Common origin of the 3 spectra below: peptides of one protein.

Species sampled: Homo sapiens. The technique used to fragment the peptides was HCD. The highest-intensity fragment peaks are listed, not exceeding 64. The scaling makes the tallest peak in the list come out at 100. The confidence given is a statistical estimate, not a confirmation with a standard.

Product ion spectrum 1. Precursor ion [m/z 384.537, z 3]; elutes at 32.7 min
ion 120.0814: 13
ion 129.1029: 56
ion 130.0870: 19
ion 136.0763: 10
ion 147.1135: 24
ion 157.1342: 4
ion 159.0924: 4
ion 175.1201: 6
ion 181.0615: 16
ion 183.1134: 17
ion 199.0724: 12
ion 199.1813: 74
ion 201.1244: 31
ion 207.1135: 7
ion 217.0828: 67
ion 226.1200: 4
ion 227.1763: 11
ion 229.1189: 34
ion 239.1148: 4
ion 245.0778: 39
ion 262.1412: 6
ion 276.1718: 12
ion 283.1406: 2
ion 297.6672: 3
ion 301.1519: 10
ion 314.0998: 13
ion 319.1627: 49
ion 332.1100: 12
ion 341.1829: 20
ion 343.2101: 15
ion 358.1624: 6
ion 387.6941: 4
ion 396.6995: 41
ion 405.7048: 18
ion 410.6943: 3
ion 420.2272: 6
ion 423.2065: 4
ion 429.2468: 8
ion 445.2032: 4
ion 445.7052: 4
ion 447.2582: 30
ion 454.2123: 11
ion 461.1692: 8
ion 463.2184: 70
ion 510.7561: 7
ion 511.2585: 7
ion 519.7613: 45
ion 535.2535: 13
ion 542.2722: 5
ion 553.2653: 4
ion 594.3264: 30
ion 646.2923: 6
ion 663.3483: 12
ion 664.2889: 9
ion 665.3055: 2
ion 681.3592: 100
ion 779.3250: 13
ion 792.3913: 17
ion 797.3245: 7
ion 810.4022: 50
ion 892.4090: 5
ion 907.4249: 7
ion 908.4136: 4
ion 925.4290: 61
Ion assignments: y1 +K 147.1135, y2 +D 262.1412, y3 +G 319.1627, y4 +K 447.2582, y5 +F 594.3264, y5++ 297.6672, y6 +S 681.3592, y6++ 341.1829, y7 +E 810.4022, y7++ 405.7048, y8 +D 925.4290, y8++ 463.2184, y9++ +L 519.7613, b2 +LL 227.1763, y1-H2O 129.1029, y1-NH3 130.0870, y3-H2O 301.1519, y4-H2O 429.2468, y6-H2O 663.3483, y7-H2O 792.3913, y7-H2O++ 396.6995, y8-H2O 907.4249, y8-H2O++ 454.2123, y9-H2O++ 510.7561, a2 199.1813, internal-ES-H2O 199.0724, internal-LD-CO 201.1244, internal-ES 217.0828, internal-LD 229.1189, internal-DE 245.0778, internal-FK 276.1718, internal-DES-H2O 314.0998, internal-DES 332.1100, internal-LDE 358.1624, internal-SFKG 420.2272, imm. F 120.0814, y9-H2O++ isotope 511.2585
Possible peptides:
1. LLDESFKGDK (firm, 99%)

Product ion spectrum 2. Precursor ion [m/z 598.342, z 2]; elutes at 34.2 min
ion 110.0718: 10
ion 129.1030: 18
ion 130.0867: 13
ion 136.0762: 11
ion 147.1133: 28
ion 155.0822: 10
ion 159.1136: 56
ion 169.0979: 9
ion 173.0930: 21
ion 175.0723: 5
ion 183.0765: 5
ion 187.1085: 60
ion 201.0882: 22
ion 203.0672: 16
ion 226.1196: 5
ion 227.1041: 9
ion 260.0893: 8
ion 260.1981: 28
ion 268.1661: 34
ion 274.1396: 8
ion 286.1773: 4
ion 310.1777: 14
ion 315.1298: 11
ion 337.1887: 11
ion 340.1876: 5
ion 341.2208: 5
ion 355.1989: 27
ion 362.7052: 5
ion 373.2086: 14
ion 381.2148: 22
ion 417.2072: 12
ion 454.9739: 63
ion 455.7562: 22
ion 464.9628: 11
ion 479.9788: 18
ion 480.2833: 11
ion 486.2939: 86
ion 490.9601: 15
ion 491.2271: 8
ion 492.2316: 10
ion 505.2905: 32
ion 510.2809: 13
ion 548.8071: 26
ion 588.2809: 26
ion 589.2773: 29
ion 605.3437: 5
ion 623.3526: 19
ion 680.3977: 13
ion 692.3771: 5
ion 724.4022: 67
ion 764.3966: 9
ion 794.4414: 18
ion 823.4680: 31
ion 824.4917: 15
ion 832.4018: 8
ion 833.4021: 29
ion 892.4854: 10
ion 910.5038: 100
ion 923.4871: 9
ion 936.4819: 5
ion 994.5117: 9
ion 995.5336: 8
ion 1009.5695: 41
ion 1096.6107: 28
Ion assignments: y1 +K 147.1133, y2 +L 260.1981, y4 +PE 486.2939, y5 +H 623.3526, y6 +T 724.4022, y6++ 362.7052, y7 +V 823.4680, y8 +S 910.5038, y8++ 455.7562, y9 +V 1009.5695, y9++ 505.2905, y10 +S 1096.6107, y10++ 548.8071, b2 +VS 187.1085, b3 +V 286.1773, b4 +S 373.2086, b9 936.4819, y1-H2O 129.1030, y1-NH3 130.0867, y5-H2O 605.3437, y8-H2O 892.4854, b2-H2O 169.0979, b3-H2O 268.1661, b4-H2O 355.1989, b7-H2O 692.3771, a2 159.1136, internal-PE 227.1041, internal-SVS 274.1396, internal-PEL 340.1876, imm. H 110.0718
Possible peptides:
1. VSVSVTHPELK (firm, 99%)

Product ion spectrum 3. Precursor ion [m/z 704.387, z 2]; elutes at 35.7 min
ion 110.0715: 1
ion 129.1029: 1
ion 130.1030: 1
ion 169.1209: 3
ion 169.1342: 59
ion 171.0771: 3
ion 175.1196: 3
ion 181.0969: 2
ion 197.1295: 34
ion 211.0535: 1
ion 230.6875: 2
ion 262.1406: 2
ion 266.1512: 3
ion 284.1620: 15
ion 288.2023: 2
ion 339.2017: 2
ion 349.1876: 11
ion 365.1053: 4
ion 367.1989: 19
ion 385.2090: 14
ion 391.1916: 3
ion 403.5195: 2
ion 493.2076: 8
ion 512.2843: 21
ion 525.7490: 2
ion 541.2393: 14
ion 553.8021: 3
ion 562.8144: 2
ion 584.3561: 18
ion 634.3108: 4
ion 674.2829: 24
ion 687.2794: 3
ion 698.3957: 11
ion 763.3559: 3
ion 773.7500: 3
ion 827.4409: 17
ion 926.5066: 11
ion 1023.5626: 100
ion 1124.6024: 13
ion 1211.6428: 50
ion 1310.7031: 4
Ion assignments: y1 +R 175.1196, y2 +I 288.2023, y5 +PAQ 584.3561, y6 +N 698.3957, y7 +E 827.4409, y8 +V 926.5066, y9 +P 1023.5626, y9++ 512.2843, y10 +T 1124.6024, y10++ 562.8144, y11 +S 1211.6428, y12 +V 1310.7031, b2 +PV 197.1295, b3 +S 284.1620, b4 +T 385.2090, y10-H2O++ 553.8021, b3-H2O 266.1512, b4-H2O 367.1989, a2 169.1342
Possible peptides:
1. PVSTPVENPAQIR (firm, 99%)

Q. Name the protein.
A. Endoplasmic reticulum aminopeptidase 1 (ERAP1, Q9NZ08).

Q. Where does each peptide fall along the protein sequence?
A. VSVSVTHPELK (385-395), PVSTPVENPAQIR (418-430), LLDESFKGDK (817-826).

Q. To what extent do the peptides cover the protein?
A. 34 of the 941 residues, or 4%.